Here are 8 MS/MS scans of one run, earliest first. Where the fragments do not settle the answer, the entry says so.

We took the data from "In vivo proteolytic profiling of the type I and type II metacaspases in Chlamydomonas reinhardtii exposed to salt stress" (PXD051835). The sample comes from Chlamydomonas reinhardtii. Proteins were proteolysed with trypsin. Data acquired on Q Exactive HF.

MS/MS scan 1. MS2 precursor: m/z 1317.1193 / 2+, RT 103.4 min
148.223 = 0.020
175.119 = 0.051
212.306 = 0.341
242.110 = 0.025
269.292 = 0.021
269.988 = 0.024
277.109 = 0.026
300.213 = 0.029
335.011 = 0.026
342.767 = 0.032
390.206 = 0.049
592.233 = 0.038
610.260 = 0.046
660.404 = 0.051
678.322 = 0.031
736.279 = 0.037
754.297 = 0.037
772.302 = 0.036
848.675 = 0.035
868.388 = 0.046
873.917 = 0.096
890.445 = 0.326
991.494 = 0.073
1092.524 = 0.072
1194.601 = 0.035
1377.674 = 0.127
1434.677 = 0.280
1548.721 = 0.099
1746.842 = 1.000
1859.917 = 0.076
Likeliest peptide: EQEGPSGSLPTNGPSTTTPFANATNR isolated at M+2, probability 0.90
Fragment matches: 175.119 (y1); 390.206 (y3); 890.445 (y8); 991.494 (y9); 1092.524 (y10); 1377.674 (y13); 1434.677 (y14); 1548.721 (y15); 1746.842 (y17); 873.917 (y17(2+)); 1859.917 (y18); 772.302 (b8); 754.297 (b8-H2O); 242.110 (int(GPS))

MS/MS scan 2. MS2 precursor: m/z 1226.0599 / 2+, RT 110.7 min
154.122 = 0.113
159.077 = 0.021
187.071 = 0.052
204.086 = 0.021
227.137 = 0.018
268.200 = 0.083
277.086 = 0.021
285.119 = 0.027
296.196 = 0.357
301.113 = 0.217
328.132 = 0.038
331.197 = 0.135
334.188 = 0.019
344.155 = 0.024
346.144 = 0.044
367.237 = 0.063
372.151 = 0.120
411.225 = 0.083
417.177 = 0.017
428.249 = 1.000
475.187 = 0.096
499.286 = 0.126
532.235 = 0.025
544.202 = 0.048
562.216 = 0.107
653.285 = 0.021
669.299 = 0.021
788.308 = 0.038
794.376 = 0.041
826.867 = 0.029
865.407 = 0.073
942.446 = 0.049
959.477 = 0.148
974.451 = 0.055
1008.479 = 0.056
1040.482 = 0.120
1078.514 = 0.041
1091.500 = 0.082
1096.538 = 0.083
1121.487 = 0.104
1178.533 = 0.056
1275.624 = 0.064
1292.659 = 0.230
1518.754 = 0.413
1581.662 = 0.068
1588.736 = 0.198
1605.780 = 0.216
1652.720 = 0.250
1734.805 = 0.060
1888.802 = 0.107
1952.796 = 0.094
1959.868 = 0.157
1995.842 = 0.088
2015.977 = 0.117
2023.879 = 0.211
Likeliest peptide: DANAPTM(ox)ESPEPVHPSFEAPK(but)N, probability 0.90
Fragment matches: 331.197 (y2); 428.249 (y3); 499.286 (y4); 959.477 (y8); 1096.538 (y9); 1292.659 (y11); 1518.754 (y13); 1605.780 (y14); 1040.482 (y18(2+)); 187.071 (b2); 301.113 (b3); 372.151 (b4); 2023.879 (b19); 411.225 (y3-NH3); 942.446 (y8-NH3); 1275.624 (y11-NH3); 2015.977 (y18-CH4SO); 1008.479 (y18-CH4SO(2+)); 653.285 (b7-CH4SO); 1959.868 (b19-CH4SO); 159.077 (a2); 344.155 (a4); 268.200 (int(PK(but)-CO)); 277.086 (int(M(ox)E)); 296.196 (int(PK(but))); 328.132 (int(PTM(ox)-H2O)); 334.188 (int(PVH)); 346.144 (int(PTM(ox))); 417.177 (int(APTM(ox))); 475.187 (int(PTM(ox)E)); 532.235 (int(PSFEA)); 562.216 (int(PTM(ox)ES))

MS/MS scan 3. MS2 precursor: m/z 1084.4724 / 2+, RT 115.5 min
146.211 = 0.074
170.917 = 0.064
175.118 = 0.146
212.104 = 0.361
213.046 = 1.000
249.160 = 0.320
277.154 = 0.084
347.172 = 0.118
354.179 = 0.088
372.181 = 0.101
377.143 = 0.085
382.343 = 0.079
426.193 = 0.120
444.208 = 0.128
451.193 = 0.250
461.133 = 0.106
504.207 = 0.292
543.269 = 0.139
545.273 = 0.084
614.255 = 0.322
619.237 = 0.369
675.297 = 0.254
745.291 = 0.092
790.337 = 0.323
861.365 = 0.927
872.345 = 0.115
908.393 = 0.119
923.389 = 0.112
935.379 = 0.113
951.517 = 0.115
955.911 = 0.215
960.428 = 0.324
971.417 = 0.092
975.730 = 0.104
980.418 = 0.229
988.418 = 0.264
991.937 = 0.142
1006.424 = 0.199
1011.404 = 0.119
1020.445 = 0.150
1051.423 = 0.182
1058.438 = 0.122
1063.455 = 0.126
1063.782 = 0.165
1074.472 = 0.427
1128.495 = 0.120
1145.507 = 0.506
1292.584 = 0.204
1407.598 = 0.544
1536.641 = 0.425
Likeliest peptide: QQPNYEDFANVADNEQER isolated at M+1, probability 0.95
Fragment matches: 175.118 (y1); 675.297 (y5); 790.337 (y6); 861.365 (y7); 960.428 (y8); 1074.472 (y9); 1145.507 (y10); 1292.584 (y11); 1407.598 (y12); 1536.641 (y13); 955.911 (y16(2+)); 354.179 (b3); 1128.495 (y10-NH3); 1011.404 (y17-NH3(2+)); 451.193 (b4-NH3); 614.255 (b5-NH3); 504.207 (int(PNYE))

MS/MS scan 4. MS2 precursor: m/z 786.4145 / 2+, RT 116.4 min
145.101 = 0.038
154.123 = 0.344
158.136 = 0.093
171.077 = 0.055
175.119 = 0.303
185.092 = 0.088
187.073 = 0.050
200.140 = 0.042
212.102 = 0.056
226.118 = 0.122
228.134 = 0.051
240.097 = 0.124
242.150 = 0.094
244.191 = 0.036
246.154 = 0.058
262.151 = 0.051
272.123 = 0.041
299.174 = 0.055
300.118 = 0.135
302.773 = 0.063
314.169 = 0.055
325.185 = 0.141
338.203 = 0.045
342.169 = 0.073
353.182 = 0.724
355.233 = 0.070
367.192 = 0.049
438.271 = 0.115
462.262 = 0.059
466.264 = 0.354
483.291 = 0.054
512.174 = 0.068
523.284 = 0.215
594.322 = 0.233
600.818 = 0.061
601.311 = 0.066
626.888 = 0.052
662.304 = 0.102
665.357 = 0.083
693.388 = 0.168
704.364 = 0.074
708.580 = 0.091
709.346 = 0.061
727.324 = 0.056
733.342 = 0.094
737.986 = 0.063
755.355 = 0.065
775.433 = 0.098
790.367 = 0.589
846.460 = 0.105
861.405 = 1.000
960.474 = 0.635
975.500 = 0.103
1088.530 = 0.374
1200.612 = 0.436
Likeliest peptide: QQLLQVAGATEQER isolated at M+1, probability 0.98
Fragment matches: 175.119 (y1); 662.304 (y5); 733.342 (y6); 790.367 (y7); 861.405 (y8); 960.474 (y9); 1088.530 (y10); 601.311 (y11(2+)); 483.291 (b4); 240.097 (b2-NH3); 353.182 (b3-NH3); 466.264 (b4-NH3); 594.322 (b5-NH3); 693.388 (b6-NH3); 200.140 (int(QV-CO)); 228.134 (int(QV)); 242.150 (int(QL)); 355.233 (int(QLL))

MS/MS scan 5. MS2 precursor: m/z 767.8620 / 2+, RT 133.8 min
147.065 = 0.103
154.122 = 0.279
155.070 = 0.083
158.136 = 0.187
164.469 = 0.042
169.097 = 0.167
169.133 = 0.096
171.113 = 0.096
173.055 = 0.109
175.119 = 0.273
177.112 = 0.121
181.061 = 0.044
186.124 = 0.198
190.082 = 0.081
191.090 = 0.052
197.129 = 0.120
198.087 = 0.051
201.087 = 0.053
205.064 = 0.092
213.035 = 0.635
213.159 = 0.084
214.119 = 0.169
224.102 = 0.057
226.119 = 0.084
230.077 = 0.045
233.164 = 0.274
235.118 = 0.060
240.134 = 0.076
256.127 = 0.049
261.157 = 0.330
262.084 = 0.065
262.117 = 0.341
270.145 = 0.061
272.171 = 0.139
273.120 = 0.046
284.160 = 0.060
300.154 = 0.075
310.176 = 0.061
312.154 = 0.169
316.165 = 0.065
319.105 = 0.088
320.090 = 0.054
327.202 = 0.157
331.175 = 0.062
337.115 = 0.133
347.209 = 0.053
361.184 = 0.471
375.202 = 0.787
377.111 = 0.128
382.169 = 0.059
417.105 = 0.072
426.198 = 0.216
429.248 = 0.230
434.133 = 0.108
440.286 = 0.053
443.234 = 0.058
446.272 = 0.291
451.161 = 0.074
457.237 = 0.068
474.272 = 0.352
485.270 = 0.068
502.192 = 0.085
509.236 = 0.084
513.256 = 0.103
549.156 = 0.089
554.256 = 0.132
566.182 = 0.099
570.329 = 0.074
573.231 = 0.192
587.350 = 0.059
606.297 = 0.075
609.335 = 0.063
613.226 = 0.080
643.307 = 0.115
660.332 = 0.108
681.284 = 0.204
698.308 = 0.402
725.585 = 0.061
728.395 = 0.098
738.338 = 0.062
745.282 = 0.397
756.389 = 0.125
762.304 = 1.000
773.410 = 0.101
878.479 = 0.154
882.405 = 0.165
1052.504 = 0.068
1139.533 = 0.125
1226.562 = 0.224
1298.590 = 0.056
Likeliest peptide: IFNVLGEPVDNM(ox)GN, probability 0.99
Fragment matches: 190.082 (y2); 337.115 (y3); 451.161 (y4); 566.182 (y5); 762.304 (y7); 261.157 (b2); 375.202 (b3); 474.272 (b4); 587.350 (b5); 773.410 (b7); 173.055 (y2-NH3); 273.120 (y3-CH4SO); 319.105 (y3-H2O); 320.090 (y3-NH3); 434.133 (y4-NH3); 549.156 (y5-NH3); 698.308 (y7-CH4SO); 745.282 (y7-NH3); 457.237 (b4-NH3); 570.329 (b5-NH3); 756.389 (b7-NH3); 233.164 (a2); 347.209 (a3); 446.272 (a4); 300.154 (int(LGE)); 312.154 (int(PVD)); 327.202 (int(NVL)); 361.184 (int(FNV)); 377.111 (int(DNM(ox))); 426.198 (int(PVDN)); 573.231 (int(PVDNM(ox)))

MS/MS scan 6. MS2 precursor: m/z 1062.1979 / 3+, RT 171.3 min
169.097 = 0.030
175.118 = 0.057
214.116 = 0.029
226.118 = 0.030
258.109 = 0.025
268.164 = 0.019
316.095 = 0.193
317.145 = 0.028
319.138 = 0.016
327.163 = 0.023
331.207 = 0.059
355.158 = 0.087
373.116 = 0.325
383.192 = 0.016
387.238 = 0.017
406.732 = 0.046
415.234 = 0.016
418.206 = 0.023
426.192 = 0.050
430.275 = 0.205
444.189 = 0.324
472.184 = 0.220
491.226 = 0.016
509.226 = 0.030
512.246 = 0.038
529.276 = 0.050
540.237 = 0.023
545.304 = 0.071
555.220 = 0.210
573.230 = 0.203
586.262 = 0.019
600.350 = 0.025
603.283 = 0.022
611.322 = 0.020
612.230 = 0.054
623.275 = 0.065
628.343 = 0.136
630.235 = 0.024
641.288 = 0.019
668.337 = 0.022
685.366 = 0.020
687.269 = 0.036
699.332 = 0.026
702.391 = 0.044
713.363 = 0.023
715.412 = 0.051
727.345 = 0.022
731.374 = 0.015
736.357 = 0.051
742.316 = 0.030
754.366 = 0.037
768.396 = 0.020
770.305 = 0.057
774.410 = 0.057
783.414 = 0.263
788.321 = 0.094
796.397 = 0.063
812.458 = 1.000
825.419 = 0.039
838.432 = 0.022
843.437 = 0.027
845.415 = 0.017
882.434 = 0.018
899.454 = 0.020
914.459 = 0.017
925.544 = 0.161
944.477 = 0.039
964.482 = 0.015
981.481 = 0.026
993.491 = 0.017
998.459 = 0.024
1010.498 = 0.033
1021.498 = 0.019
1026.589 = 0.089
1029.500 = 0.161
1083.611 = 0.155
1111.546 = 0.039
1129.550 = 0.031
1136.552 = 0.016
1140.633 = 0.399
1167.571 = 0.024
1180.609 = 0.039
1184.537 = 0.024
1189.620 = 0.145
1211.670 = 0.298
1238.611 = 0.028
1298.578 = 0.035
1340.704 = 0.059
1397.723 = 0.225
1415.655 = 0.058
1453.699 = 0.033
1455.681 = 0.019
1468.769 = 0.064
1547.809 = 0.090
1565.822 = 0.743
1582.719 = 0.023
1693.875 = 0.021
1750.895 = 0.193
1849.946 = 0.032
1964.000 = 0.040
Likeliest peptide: Q(deam)GM(ox)GVTGGTPLGFNVGQPAGEAGGTLPGLDVGVR isolated at M+1, probability 0.85; QGM(ox)GVTGGTPLGFNVGQPAGEAGGTLPGLDVGVR isolated at M+2, probability 0.05
The extra dalton could be deamidation or an isotope peak.
Fragment matches under the best match: 175.118 (y1); 331.207 (y3); 430.275 (y4); 545.304 (y5); 715.412 (y7); 812.458 (y8); 406.732 (y8(2+)); 925.544 (y9); 1026.589 (y10); 1083.611 (y11); 1140.633 (y12); 1211.670 (y13); 1340.704 (y14); 1397.723 (y15); 1468.769 (y16); 1565.822 (y17); 783.414 (y17(2+)); 1693.875 (y18); 1750.895 (y19); 1964.000 (y21); 1189.620 (y25(2+)); 1547.809 (y17-H2O); 774.410 (y17-H2O(2+)); 838.432 (y18-H2O(2+)); 1180.609 (y25-H2O(2+)); 316.095 (b3-H2O); 373.116 (b4-H2O); 472.184 (b5-H2O); 573.230 (b6-H2O); 641.288 (b8-CH4SO); 687.269 (b8-H2O); 788.321 (b9-H2O); 998.459 (b11-H2O); 1415.655 (b15-H2O); 169.097 (int(PA)); 214.116 (int(NV)); 226.118 (int(QP)); 258.109 (int(AGE)); 268.164 (int(PLG)); 317.145 (int(TGGT)); 319.138 (int(GFN)); 355.158 (int(PAGE)); 383.192 (int(PGLD)); 415.234 (int(PLGF)); 418.206 (int(GFNV)); 529.276 (int(PLGFN)); 628.343 (int(PLGFNV))

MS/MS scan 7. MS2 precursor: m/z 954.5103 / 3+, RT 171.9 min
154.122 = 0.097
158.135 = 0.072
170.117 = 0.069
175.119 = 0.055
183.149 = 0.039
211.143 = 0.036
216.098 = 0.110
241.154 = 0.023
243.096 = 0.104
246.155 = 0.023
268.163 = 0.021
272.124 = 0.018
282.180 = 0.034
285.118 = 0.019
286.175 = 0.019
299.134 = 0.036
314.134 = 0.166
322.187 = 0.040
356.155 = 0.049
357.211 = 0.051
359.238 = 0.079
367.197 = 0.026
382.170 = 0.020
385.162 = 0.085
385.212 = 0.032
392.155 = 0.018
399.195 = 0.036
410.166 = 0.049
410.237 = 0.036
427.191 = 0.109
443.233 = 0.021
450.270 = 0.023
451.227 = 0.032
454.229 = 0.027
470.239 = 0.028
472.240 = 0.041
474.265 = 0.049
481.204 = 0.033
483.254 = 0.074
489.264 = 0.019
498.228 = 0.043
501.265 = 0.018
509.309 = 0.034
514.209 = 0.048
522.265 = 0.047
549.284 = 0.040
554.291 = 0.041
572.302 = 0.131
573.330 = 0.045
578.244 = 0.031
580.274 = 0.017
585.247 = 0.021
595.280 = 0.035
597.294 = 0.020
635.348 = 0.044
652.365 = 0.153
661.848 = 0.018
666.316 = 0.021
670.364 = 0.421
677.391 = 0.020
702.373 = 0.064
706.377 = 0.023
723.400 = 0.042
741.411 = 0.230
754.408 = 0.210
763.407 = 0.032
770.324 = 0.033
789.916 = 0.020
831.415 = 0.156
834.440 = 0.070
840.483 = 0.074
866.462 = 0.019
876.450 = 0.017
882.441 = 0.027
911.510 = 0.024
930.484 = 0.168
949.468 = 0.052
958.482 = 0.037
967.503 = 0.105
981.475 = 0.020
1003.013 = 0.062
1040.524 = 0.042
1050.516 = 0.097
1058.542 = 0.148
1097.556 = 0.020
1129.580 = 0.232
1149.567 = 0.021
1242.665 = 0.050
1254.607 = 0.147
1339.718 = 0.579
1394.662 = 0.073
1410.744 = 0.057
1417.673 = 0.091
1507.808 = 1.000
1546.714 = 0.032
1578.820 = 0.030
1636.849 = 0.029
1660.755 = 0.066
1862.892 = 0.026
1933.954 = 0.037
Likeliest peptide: not identified

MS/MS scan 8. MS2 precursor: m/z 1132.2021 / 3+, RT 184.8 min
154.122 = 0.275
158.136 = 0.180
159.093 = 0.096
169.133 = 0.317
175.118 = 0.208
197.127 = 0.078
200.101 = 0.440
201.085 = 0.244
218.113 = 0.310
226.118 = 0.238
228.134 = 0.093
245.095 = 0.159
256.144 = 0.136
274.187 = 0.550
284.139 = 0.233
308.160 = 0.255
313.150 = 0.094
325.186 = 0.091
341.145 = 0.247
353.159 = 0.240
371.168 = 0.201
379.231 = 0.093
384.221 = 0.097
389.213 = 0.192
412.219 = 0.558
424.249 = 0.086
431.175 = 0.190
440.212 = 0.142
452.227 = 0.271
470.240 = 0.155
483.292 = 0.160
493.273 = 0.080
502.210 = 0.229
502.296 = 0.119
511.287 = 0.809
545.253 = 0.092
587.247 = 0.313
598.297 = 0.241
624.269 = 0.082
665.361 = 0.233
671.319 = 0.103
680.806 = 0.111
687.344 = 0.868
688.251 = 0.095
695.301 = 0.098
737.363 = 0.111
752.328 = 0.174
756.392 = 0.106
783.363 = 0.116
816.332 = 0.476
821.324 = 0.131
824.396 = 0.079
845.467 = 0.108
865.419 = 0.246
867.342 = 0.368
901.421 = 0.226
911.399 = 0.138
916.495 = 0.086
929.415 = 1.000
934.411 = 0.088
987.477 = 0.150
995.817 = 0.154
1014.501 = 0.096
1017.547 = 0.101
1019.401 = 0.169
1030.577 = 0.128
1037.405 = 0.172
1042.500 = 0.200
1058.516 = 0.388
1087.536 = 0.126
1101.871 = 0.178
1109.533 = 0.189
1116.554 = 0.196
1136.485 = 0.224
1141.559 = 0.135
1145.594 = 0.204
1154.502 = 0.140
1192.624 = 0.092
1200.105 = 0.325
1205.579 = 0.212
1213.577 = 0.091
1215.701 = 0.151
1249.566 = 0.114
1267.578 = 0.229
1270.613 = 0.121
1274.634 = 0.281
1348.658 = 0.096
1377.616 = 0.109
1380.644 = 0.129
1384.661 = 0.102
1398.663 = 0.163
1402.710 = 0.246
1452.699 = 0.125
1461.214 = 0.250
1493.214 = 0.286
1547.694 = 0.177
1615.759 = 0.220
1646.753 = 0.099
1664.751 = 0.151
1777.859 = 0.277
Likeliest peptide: SPQVVPESYAFGDSTVIPM(ox)WAGEQIPWSVQA isolated at M+2, probability 0.85
Fragment matches: 218.113 (y2); 687.344 (y6); 1615.759 (y14); 313.150 (b3); 412.219 (b4); 511.287 (b5); 987.477 (b9); 1058.516 (b10); 1205.579 (b11); 1377.616 (b13); 1777.859 (b17); 200.101 (y2-H2O); 201.085 (y2-NH3); 493.273 (b5-H2O); 1547.694 (b15-H2O); 1646.753 (b16-H2O); 384.221 (a4); 483.292 (a5); 325.186 (int(PQV)); 353.159 (int(PWS-H2O)); 371.168 (int(PWS)); 431.175 (int(PM(ox)W)); 470.240 (int(PWSV)); 502.210 (int(PM(ox)WA)); 598.297 (int(PWSVQ)); 695.301 (int(PESYAF)); 159.093 (imm W)